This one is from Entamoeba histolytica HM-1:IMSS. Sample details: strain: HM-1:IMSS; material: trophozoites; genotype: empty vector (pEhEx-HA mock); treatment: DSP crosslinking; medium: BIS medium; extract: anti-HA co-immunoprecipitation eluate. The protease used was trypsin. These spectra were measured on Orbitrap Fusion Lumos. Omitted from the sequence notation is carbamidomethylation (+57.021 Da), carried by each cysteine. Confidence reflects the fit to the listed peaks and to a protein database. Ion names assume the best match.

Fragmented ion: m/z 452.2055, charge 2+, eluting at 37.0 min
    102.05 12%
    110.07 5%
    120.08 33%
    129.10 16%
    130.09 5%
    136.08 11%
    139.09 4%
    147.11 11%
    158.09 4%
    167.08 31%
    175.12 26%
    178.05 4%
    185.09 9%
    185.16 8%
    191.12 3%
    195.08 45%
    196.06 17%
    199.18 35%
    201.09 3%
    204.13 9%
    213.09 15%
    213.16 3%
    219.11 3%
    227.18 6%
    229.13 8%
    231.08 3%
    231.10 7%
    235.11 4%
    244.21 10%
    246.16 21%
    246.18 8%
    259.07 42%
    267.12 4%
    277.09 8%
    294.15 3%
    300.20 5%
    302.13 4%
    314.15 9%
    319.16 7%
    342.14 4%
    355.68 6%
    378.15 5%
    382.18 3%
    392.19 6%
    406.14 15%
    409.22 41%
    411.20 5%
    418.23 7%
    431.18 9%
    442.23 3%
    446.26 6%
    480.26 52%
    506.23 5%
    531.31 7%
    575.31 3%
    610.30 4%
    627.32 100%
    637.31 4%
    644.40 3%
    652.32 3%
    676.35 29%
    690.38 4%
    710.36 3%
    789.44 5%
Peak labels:
- y_1 +R, 175.12
- y_2 +A, 246.16
- y_3 +Y, 409.22
- y_4 +A, 480.26
- y_5 +F, 627.32
- b_2 +EM(ox), 277.09
- y_1-NH3, 158.09
- y_2-NH3, 229.13
- y_3-NH3, 392.19
- y_5-NH3, 610.30
- y_6-CH4SO, 710.36
- b_2-CH4SO, 213.09
- b_2-H2O, 259.07
- b_3-H2O, 406.14
- a_1, 102.05
- internal-FA-CO, 191.12
- internal-FA, 219.11
- internal-AY, 235.11
- internal-FAY, 382.18
- imm. F, 120.08
- imm. Y, 136.08
Proposed sequence: EM(ox)FAYAR (0.99)
Modifications: oxidation on M2
Theoretical neutral mass: 902.3956 Da
Precursor error: +0.9 ppm
Intensity explained: 52%
Cleavages seen: 5 of 6
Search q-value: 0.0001
Species: Entamoeba histolytica
Precursor neutral mass: 902.396 Da